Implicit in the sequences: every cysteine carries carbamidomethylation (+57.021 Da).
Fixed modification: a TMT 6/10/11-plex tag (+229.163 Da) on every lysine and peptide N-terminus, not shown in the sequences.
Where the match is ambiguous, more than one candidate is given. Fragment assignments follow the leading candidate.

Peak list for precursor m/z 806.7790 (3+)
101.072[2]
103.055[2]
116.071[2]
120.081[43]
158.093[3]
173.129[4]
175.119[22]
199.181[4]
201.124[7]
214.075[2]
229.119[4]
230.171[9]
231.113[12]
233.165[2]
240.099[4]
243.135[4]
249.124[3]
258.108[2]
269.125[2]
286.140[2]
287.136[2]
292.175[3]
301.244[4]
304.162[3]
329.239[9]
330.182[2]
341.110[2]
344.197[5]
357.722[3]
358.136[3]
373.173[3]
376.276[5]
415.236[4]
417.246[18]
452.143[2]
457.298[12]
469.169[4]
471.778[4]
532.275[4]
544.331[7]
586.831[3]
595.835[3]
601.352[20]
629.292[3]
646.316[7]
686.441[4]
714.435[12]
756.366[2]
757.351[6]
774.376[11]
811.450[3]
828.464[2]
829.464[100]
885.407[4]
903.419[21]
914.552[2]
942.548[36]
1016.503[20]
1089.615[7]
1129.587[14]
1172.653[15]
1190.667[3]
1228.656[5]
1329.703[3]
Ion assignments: 175.119 = y1 +R, 304.162 = y2 +E, 417.246 = y3 +L, 532.275 = y4 +D, 646.316 = y5 +N, 774.376 = y6 +Q, 903.419 = y7 +E, 1016.503 = y8 +L, 1129.587 = y9 +L, 1228.656 = y10 +V, 1329.703 = y11 +T, 329.239 = b1 +V, 457.298 = b2 +Q, 544.331 = b3 +S, 601.352 = b4 +G, 714.435 = b5 +L, 829.464 = b6 +D, 942.548 = b7 +L, 1089.615 = b8 +F, 1190.667 = b9 +T, 158.093 = y1-NH3, 287.136 = y2-NH3, 629.292 = y5-NH3, 756.366 = y6-H2O, 757.351 = y6-NH3, 885.407 = y7-H2O, 811.450 = b6-H2O, 1172.653 = b9-H2O, 301.244 = a1, 686.441 = a5, 914.552 = a7, 173.129 = internal TV-CO, 201.124 = internal TV, 229.119 = internal LD, 231.113 = internal FT-H2O, 240.099 = internal EQ-H2O, 243.135 = internal LE, 249.124 = internal FT, 258.108 = internal EQ, 286.140 = internal GLD, 358.136 = internal QND, 373.173 = internal SGLD, 101.072 = Imm-Q, 120.081 = Imm-F, 230.171 = tag ion
Candidate peptides: {"VQSGLDLFTVLLEQNDLER": "99%"}
PTMs: only the fixed ones
Mass error: +6.1 ppm
Matched intensity: 90%
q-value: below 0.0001
Protein: FAS-associated death domain protein (Fadd, Q61160)
Location: 39-57
Organism: Mus musculus
Observed mass: 2417.315 Da
Order not shown by the fragments: none

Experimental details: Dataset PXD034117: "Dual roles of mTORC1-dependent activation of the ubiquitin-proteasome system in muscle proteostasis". Sample organism: Mus musculus. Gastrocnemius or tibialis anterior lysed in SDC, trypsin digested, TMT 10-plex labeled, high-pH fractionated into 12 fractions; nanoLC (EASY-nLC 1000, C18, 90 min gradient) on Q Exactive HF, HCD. Recorded for this sample: material: skeletal muscle. Protein digestion was performed with trypsin. The measurements were made on Q Exactive HF.